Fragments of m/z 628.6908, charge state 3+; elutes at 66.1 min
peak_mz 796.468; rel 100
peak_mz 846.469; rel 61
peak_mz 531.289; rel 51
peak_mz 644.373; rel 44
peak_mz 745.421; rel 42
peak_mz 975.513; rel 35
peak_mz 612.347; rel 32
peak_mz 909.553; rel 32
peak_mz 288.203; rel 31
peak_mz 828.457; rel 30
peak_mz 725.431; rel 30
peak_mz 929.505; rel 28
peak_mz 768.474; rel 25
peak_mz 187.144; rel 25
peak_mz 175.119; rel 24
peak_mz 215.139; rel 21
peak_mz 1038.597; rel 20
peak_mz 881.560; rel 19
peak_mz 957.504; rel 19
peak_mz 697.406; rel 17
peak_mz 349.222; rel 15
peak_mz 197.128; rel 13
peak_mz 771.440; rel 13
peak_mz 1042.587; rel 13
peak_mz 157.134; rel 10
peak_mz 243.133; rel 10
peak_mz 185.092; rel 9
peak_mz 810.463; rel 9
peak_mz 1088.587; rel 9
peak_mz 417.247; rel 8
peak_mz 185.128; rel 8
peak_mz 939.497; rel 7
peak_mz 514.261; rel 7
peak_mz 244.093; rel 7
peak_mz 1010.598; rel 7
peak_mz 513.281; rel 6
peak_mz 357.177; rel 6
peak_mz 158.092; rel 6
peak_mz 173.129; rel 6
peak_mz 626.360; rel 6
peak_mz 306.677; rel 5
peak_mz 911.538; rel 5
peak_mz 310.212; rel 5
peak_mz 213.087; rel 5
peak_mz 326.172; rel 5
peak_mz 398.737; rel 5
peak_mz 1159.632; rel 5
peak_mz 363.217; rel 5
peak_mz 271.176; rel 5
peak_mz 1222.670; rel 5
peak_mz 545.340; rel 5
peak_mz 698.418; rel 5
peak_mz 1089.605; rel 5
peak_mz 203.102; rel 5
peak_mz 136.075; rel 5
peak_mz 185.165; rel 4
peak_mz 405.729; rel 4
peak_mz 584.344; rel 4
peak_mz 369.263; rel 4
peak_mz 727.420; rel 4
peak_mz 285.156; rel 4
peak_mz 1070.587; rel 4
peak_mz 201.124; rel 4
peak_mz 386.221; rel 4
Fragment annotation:
175.119: y1 +R
288.203: y2 +I
417.247: y3 +E
531.289: y4 +N
644.373: y5 +L
745.421: y6 +T
846.469: y7 +T
975.513: y8 +E
1088.587: y9 +L
1159.632: y10 +A
369.263: b3 +VLR
612.347: b5 +NE
306.677: b5²⁺
725.431: b6 +L
363.217: b6²⁺
796.468: b7 +A
398.737: b7²⁺
909.553: b8 +L
1038.597: b9 +E
158.092: y1-NH3
271.176: y2-NH3
513.281: y4-H2O
514.261: y4-NH3
626.360: y5-H2O
828.457: y7-H2O
957.504: y8-H2O
1070.587: y9-H2O
1222.670: b11-H2O
185.165: a2
768.474: a7
881.560: a8
1010.598: a9
157.134: int(LA-CO)
185.092: int(TT-H2O)
185.128: int(LA)
203.102: int(TT)
243.133: int(EL)
244.093: int(NE)
357.177: int(NEL)
Suggested sequence: VLRNELALETTLNEIR
Match confidence: high
Formula: C81H142N24O27; Theoretical neutral mass: 1883.0476 Da; Mass error: +1.6 ppm; Source protein: Uncharacterized protein (DPMN_133661, A0A9D4FUR4); Taxon: Dreissena polymorpha; Neutral mass: 1883.051 Da; Stretches of unproven order: V1-R3, N4-E5
Probable co-eluting peptide: ITLTGPESIIGR, charge 2, m/z 628.86; its peaks: b2 215.139, y5 545.340, y7 771.440, y9 929.505, y10 1042.587

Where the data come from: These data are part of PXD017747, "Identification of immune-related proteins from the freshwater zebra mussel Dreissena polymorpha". The analysed material came from Dreissena polymorpha. Proteolysis was carried out with trypsin. Instrument = Q Exactive HF.